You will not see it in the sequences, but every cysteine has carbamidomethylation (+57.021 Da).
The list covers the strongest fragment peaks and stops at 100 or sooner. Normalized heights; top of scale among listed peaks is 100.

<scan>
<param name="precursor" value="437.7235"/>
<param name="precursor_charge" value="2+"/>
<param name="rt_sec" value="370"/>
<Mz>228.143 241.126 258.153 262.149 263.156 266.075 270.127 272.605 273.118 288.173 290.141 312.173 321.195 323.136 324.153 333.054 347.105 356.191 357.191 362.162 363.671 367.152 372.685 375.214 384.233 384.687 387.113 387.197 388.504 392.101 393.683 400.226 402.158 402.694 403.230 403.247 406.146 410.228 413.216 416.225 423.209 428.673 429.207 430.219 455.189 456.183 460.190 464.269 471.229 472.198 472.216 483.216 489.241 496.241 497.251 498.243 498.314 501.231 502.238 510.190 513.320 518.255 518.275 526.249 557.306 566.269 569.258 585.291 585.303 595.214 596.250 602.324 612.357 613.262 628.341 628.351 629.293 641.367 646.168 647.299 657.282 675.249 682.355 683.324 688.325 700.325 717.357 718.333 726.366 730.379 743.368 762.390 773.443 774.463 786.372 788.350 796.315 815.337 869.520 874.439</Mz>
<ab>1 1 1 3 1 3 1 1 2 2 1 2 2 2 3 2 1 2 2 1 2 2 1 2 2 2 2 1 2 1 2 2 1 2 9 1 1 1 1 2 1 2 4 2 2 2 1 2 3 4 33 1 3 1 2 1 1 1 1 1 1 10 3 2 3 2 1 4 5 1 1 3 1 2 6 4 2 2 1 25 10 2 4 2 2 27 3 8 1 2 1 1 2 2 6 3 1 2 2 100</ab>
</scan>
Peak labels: 290.141 [y_2], 403.230 [y_3], 518.255 [y_4], 647.299 [y_5], 324.153 [y_5²⁺], 228.143 [b_2], 357.191 [b_3], 472.216 [b_4], 585.303 [b_5], 700.325 [b_6], 273.118 [y_2-NH3], 501.231 [y_4-NH3], 629.293 [y_5-H2O], 786.372 [y_6-NH3], 393.683 [y_6-NH3²⁺], 455.189 [b_4-NH3], 557.306 [a_5], 429.207 [precursor-NH3²⁺], 874.439 [precursor]
Best hit: AREDIDR, firm, 98%
Modifications: none | Molecular formula: C34H59N13O14 | Theoretical neutral mass: 873.4304 Da | Intensity explained: 59% | Bonds covered: 5 of 6 | Protein: Heat-inducible transcription repressor HrcA (hrcA, B8GXP3) | Organism: Caulobacter vibrioides

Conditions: Derived from Caulobacter vibrioides NA1000. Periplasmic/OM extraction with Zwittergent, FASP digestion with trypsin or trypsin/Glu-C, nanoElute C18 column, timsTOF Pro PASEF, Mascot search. Digestion was done with trypsin. Acquisition instrument: timsTOF Pro.